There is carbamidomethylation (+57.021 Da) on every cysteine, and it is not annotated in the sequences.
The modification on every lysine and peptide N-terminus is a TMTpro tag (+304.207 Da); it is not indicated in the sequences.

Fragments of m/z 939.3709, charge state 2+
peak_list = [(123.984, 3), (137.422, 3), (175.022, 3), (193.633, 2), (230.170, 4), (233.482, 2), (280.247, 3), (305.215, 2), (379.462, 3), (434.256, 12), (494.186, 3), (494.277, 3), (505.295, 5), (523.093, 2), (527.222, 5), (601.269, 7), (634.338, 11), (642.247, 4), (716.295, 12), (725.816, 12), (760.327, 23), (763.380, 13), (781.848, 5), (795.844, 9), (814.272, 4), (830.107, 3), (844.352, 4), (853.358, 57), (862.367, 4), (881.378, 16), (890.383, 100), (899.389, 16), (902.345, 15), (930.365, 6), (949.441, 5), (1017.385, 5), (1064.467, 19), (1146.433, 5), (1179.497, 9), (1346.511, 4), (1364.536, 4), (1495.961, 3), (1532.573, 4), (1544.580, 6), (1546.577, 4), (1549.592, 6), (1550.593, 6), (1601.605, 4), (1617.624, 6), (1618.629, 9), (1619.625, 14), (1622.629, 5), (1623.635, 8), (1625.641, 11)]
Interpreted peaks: y7 at 814.272 | b1 at 434.256 | b2 at 505.295 | b3 at 634.338 | b4 at 763.380 | b6 at 949.441 | b7 at 1064.467 | b8 at 1179.497 | b10 2+ at 725.816 | b11 at 1617.624 | y6-H3PO4 at 601.269 | y7-H3PO4 at 716.295 | y10-H3PO4 at 1017.385 | y11-H3PO4 at 1146.433 | y13-H3PO4 at 1346.511 | b11-H3PO4 2+ at 760.327 | b12-H3PO4 2+ at 795.844 | p-H3PO4 2+ at 890.383 | p-H2O 2+ at 930.365 | tag ion at 305.215 | b11 iso1 at 1618.629 | b11 iso2 at 1619.625
Peptide call: EAEEGEDDRDS[Phospho]ANG - 0.99
Modifications: phosphorylation on S11
Calculated monoisotopic mass: 1876.7285 Da
Precursor mass error: -0.6 ppm
Explained intensity: 57%
Cleavages seen: 9 of 13
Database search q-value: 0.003
Protein: Heterogeneous nuclear ribonucleoproteins C1/C2 (HNRNPC, P07910)
Protein positions: 289-302
Termini: one end was not made by the enzyme
Residues whose order the peaks leave open: G5-E6, R9-D10, A12-G14

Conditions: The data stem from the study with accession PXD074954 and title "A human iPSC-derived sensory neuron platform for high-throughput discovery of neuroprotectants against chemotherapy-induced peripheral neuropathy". Taxon: Homo sapiens. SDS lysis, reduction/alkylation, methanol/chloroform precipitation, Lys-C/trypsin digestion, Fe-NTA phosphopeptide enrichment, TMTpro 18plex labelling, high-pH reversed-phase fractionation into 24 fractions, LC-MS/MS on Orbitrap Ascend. Sample conditions: run type: fraction series; extract: Fe-NTA phosphopeptide enrichment; fraction: 2. For digestion, trypsin was used. Instrument = Orbitrap Ascend; fragmentation = HCD.